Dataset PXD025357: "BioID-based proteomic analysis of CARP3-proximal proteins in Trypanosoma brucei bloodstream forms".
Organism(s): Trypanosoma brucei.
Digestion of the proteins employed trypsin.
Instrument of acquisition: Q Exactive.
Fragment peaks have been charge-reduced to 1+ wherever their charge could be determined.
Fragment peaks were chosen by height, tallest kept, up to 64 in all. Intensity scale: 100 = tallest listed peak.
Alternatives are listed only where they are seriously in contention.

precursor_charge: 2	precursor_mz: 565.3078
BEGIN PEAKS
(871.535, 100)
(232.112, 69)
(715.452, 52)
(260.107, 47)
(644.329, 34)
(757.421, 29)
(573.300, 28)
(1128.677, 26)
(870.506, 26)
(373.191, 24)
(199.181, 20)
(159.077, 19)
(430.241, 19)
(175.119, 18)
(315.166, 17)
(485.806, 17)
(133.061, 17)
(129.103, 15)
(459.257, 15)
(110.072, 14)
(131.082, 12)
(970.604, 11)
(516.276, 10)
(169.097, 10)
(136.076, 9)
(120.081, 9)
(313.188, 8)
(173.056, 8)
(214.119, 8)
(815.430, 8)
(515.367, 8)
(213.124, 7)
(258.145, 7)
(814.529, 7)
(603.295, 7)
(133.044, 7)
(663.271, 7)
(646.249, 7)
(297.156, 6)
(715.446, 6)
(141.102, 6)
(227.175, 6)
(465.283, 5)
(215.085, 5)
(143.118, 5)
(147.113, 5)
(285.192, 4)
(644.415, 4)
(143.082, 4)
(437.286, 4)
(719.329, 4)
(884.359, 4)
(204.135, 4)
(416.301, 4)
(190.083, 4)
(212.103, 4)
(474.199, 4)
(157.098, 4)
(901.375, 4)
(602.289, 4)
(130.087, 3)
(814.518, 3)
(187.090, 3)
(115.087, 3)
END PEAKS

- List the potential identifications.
  1) C[Carbamidomethyl]VLLAGGPGTGK (prob. 99%)

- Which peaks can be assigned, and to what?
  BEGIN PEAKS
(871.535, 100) [?]
(232.112, 69) [a(2)+]
(715.452, 52) [?]
(260.107, 47) [b(2)+]
(644.329, 34) [?]
(757.421, 29) [y(9)+]
(573.300, 28) [y(7)+]
(1128.677, 26) [?]
(870.506, 26) [y(10)+]
(373.191, 24) [b(3)+]
(199.181, 20) [?]
(159.077, 19) [?]
(430.241, 19) [?]
(175.119, 18) [?]
(315.166, 17) [?]
(485.806, 17) [?]
(133.061, 17) [?]
(129.103, 15) [y(1)-H2O+]
(459.257, 15) [y(5)+]
(110.072, 14) [?]
(131.082, 12) [?]
(970.604, 11) [?]
(516.276, 10) [y(6)+]
(169.097, 10) [?]
(136.076, 9) [?]
(120.081, 9) [?]
(313.188, 8) [?]
(173.056, 8) [?]
(214.119, 8) [?]
(815.430, 8) [?]
(515.367, 8) [?]
(213.124, 7) [?]
(258.145, 7) [?]
(814.529, 7) [?]
(603.295, 7) [?]
(133.044, 7) [a(1)+]
(663.271, 7) [?]
(646.249, 7) [?]
(297.156, 6) [?]
(715.446, 6) [?]
(141.102, 6) [?]
(227.175, 6) [?]
(465.283, 5) [?]
(215.085, 5) [?]
(143.118, 5) [?]
(147.113, 5) [y(1)+]
(285.192, 4) [?]
(644.415, 4) [?]
(143.082, 4) [?]
(437.286, 4) [?]
(719.329, 4) [?]
(884.359, 4) [?]
(204.135, 4) [y(2)+]
(416.301, 4) [?]
(190.083, 4) [?]
(212.103, 4) [int. GGP]
(474.199, 4) [?]
(157.098, 4) [?]
(901.375, 4) [?]
(602.289, 4) [?]
(130.087, 3) [y(1)-NH3+]
(814.518, 3) [?]
(187.090, 3) [?]
(115.087, 3) [?]
END PEAKS

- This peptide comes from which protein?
  RuvB-like helicase (Tb04.29M18.640, Q583J3), residues 70 to 81.

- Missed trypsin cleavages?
  It has none.